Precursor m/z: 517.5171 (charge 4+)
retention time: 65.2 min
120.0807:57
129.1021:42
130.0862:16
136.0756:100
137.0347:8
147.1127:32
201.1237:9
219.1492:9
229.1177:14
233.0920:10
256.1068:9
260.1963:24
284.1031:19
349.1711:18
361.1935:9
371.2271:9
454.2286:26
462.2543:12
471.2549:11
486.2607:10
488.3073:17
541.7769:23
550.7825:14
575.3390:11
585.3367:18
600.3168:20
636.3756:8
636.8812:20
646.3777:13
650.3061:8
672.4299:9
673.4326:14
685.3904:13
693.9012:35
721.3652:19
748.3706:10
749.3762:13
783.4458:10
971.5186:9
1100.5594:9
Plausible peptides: unknown

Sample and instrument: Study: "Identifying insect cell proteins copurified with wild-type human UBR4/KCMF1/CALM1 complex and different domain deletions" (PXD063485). Sample: Trichoplusia ni. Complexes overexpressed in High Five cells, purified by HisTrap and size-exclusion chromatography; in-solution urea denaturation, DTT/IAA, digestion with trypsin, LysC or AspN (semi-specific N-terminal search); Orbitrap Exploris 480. Sample conditions: strain: High Five cells; material: purified recombinant human UBR4/KCMF1/CALM1 complex with copurified insect proteins; extract: HisTrap affinity and size-exclusion purification. Cleaved with trypsin. Acquired on Orbitrap Exploris 480 with HCD.